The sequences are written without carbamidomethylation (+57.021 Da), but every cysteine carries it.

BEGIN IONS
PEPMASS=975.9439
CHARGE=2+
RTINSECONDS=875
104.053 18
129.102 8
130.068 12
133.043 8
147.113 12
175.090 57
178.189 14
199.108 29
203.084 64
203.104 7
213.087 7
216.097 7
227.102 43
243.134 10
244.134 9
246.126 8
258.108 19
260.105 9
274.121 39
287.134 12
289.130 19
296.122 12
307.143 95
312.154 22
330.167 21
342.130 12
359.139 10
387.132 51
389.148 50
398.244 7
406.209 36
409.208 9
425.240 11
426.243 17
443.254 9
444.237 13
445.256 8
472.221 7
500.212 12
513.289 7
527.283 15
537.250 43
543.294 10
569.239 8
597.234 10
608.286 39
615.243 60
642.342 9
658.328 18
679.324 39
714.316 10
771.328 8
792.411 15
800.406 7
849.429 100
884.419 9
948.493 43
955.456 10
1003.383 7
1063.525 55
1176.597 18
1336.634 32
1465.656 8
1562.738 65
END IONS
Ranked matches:
1) MAADPECLDVGLAAMVCK	0.99
Modifications: only the fixed ones
Molecular formula: C80H135N21O27S4
Mass error: +0.7 ppm
Share of listed intensity explained: 75%
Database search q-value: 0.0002
Neutral mass: 1949.873 Da
Order not shown by the fragments: M1-A2, P5-E6, C7-L8
Ions assigned:
104.053 → M immonium
129.102 → y1-H2O
133.043 → C(cam) immonium
147.113 → y1
175.090 → a2
199.108 → int(PE-CO)
203.084 → b2
213.087 → int(DP)
227.102 → int(PE)
246.126 → a3
258.108 → int(AAD)
260.105 → int(VC)
274.121 → b3
289.130 → y2-H2O
307.143 → y2
342.130 → int(DPE)
387.132 → int(PEC)
389.148 → b4
406.209 → y3
537.250 → y4
597.234 → b6-H2O
608.286 → y5
615.243 → b6
679.324 → y6
792.411 → y7
849.429 → y8
948.493 → y9
1003.383 → b9
1063.525 → y10
1336.634 → y12
1562.738 → y14

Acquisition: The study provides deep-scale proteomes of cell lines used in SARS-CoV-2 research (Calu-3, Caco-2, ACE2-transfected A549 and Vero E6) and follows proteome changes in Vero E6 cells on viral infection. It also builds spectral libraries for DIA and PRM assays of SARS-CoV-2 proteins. The peptides result from digestion with trypsin. What were the spectra measured on? Orbitrap Fusion Lumos.